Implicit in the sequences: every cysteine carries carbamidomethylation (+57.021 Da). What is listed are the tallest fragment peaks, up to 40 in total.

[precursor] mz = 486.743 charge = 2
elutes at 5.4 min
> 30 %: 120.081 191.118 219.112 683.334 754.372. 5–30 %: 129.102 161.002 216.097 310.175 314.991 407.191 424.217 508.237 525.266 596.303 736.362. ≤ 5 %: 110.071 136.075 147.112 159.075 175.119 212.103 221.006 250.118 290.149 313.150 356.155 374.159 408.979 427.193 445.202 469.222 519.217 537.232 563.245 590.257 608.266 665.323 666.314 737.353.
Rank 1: AFASATNYK
Confidence: 0.99
Elemental formula: C44H65N11O14
Calculated mass: 971.4712 Da
Intensity explained: 86%
Backbone bonds with an ion: 7 of 8
Measured neutral mass: 971.471 Da
Residues the ladder does not order: A1-F2
Ion assignments:
ion	m/z
immonium F	120.081
y_1-H2O	129.102
immonium Y	136.075
y_1	147.112
internal-AS	159.075
a_2	191.118
internal-TN	216.097
b_2	219.112
b_3	290.149
y_2	310.175
y_3-NH3	407.191
y_3	424.217
y_4-NH3	508.237
y_4	525.266
y_5	596.303
y_6-H2O	665.323
y_6-NH3	666.314
y_6	683.334
y_7-H2O	736.362
y_7	754.372

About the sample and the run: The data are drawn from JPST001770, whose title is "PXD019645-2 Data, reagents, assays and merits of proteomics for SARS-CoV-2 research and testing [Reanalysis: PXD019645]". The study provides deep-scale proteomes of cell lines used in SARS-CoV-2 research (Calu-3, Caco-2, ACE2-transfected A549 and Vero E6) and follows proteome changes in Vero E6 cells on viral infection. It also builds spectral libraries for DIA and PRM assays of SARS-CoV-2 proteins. The sample was digested using trypsin. The experiment used Orbitrap Fusion Lumos as its mass spectrometer.